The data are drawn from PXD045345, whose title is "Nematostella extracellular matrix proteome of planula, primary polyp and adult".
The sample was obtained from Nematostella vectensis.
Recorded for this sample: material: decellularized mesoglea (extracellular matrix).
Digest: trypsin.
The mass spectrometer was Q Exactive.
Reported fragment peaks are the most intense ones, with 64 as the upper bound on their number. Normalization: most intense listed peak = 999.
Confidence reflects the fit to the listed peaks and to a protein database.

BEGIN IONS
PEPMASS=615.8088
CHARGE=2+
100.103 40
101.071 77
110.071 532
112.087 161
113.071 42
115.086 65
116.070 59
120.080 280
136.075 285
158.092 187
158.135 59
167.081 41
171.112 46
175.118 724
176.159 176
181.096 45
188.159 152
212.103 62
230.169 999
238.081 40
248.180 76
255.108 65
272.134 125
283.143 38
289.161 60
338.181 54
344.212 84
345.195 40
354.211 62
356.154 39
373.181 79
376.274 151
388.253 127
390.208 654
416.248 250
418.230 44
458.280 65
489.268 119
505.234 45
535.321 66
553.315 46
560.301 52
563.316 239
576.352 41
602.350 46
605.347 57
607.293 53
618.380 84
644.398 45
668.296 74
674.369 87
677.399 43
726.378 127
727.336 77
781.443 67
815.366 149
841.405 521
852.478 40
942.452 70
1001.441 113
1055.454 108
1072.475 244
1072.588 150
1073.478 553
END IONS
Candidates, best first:
* (tmt)-WFYDTNR: firm
Modified residues: a TMT 6/10/11-plex tag on the N-terminus; Chemical formula: C55[13C]4H80N13[15N]O15; Monoisotopic mass: 1229.6032 Da; Protein's organism: Nematostella vectensis; Order not shown by the fragments: none
Peak identities:
immonium R-NH3	112.087
immonium F	120.080
immonium Y	136.075
y1-NH3	158.092
y1	175.118
whole tag	230.169
y2-NH3	272.134
y2	289.161
y3-NH3	373.181
a1	388.253
y3	390.208
b1	416.248
y4	505.234
a2	535.321
b2	563.316
parent-NH3²⁺	607.293
y5	668.296
b3	726.378
y6	815.366
b4	841.405
b5	942.452